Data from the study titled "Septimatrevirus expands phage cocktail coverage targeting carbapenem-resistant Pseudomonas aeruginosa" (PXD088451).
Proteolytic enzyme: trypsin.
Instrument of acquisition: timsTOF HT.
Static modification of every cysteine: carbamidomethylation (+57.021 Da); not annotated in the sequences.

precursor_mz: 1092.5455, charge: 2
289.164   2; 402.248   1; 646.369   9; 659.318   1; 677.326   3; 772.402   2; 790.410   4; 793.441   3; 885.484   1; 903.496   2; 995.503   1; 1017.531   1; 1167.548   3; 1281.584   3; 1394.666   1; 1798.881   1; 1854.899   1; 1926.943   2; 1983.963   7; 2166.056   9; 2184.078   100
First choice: SIGAGYQILNGDSDFPFLNR (99%)
Calculated monoisotopic mass: 2183.0647 Da
Precursor mass error: +5.4 ppm
Bond coverage: 12 of 19
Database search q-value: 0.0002
Measured neutral mass: 2183.076 Da
Explained peaks: 289.164 -> y2, 402.248 -> y3, 646.369 -> y5, 793.441 -> y6, 995.503 -> y8, 1167.548 -> y10, 1281.584 -> y11, 1394.666 -> y12, 1798.881 -> y15, 1926.943 -> y17, 1983.963 -> y18, 677.326 -> b7, 790.410 -> b8, 903.496 -> b9, 1017.531 -> b10, 659.318 -> b7-H2O, 772.402 -> b8-H2O, 885.484 -> b9-H2O, 2184.078 -> p